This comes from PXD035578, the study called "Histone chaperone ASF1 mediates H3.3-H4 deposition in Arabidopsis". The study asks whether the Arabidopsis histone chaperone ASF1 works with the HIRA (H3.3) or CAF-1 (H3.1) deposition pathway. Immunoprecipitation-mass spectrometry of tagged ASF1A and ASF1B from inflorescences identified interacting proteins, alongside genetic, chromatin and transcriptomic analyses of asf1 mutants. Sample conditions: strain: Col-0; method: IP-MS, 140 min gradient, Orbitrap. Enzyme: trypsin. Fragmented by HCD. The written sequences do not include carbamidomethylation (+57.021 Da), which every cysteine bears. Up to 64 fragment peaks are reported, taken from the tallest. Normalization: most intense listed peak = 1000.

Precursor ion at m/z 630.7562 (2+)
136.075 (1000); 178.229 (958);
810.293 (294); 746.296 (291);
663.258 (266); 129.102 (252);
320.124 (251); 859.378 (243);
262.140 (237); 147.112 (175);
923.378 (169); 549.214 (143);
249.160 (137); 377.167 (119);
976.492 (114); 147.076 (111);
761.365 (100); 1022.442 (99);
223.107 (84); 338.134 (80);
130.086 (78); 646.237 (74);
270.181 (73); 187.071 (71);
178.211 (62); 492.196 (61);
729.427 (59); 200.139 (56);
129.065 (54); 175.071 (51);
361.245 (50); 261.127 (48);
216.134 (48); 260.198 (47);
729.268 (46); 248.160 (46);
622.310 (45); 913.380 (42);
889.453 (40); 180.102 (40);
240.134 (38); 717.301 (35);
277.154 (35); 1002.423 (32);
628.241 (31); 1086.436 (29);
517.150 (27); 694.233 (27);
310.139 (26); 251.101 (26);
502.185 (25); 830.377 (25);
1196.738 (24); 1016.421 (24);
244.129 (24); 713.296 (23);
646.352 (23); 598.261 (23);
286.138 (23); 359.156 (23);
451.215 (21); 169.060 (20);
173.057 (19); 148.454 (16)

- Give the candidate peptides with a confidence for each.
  {"SSYLM(ox)NGDDDK": 0.99}

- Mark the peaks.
  y1-H2O 129.10, y1-NH3 130.09, imm. Y 136.08, a2 147.08, y1 147.11, internal GD 173.06, b2 175.07, internal SY-CO 223.11, y2-H2O 244.13, internal YL-CO 249.16, internal SY 251.10, internal LM(ox) 261.13, y2 262.14, internal YL 277.15, a3 310.14, b3-H2O 320.12, b3 338.13, y3-H2O 359.16, y3 377.17, b4 451.22, y4 492.20, y5 549.21, b5 598.26, y6-NH3 646.24, y6 663.26, y7-CH4SO 746.30, y7 810.29, y8-CH4SO 859.38, y8 923.38, y9-CH4SO 1022.44, y9 1086.44

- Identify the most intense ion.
  Assignment for m/z 136.075: imm. Y, i.e. the immonium ion of tyrosine.